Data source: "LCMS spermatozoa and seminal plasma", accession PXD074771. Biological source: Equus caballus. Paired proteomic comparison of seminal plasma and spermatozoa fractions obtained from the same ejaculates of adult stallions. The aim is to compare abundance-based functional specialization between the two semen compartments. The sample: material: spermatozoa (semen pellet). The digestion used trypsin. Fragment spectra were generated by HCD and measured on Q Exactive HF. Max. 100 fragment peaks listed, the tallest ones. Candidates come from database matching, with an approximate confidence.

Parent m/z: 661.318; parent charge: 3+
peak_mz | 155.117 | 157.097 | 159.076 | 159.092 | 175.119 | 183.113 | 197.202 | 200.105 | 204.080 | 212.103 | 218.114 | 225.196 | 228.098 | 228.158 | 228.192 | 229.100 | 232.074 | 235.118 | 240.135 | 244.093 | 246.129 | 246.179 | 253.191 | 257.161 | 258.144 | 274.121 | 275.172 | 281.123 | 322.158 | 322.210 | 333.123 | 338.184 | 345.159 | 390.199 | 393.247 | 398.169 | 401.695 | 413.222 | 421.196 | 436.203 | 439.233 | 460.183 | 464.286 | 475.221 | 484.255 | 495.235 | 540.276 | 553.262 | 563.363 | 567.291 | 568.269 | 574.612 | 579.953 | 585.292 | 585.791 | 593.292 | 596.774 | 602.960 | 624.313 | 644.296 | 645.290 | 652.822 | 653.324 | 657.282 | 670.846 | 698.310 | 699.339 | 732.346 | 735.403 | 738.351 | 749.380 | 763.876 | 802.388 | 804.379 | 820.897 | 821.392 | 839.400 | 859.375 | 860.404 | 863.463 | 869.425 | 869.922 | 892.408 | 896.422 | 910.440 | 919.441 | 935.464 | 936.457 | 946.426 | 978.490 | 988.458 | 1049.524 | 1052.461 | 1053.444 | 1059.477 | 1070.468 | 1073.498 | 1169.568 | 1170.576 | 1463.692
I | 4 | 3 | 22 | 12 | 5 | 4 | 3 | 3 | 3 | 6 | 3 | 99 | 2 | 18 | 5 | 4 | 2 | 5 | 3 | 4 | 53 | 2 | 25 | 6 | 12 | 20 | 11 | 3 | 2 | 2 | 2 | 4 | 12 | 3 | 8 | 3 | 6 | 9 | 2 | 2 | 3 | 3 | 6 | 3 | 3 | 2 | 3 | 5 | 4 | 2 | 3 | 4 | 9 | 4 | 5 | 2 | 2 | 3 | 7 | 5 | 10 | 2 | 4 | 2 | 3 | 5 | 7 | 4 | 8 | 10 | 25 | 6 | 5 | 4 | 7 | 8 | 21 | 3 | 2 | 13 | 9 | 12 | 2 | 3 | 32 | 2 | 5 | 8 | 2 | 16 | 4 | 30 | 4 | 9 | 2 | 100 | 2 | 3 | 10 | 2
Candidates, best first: {"TGSPNGEGLPHWPVYDQK": "90%"}
Modified residues: none | Elemental formula: C89H128N24O28 | Backbone bonds with an ion: 7 of 17 | Source protein: Carboxylic ester hydrolase (LOC100050764, A0A3Q2H8G8) | Position in protein: 501-518 | Protein's organism: Equus caballus | Order not shown by the fragments: T1-G2, S3-L9, P10-H11, P13-V14, Q17-K18
Identified fragments:
749.380 → y6+
159.076 → b2+
159.092 → imm W
258.144 → y2-NH3+
275.172 → y2+
257.161 → y2-H2O+
935.464 → y7+
585.791 → y9++ isotope
553.262 → y4+
585.292 → y9++
1169.568 → y9+
218.114 → a3+
390.199 → y3+
228.098 → b3-H2O+
892.408 → b10-H2O+
860.404 → y15-NH3++